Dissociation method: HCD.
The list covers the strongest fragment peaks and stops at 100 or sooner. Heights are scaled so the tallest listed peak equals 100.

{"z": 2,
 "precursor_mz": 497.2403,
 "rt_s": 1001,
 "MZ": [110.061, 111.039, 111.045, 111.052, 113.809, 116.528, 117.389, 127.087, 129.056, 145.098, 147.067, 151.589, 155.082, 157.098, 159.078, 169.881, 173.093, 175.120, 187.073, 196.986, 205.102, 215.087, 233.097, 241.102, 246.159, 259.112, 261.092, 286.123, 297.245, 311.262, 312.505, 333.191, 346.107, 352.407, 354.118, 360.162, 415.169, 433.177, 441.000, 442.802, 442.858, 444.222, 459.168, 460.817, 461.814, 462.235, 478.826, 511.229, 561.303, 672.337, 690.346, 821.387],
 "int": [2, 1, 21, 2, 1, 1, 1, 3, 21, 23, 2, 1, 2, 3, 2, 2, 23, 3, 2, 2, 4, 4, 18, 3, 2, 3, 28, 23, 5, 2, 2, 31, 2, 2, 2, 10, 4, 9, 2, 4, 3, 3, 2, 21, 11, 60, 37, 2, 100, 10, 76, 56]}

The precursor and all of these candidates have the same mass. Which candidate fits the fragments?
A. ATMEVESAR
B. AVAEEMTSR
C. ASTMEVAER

A fits best. For the b and y ions, the match counts are 9 for A, 1 for B and 2 for C.

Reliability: 0.99
Annotation: a2 145.098; b2-H2O 155.082; internal-SA 159.078; b2 173.093; y1 175.120; internal-TM-CO 205.102; internal-TM-H2O 215.087; internal-TM 233.097; y2 246.159; internal-ME 261.092; b3-H2O 286.123; y3 333.191; internal-MEV 360.162; b4-H2O 415.169; b4 433.177; y4-H2O 444.222; y4 462.235; y5 561.303; y6-H2O 672.337; y6 690.346; y7 821.387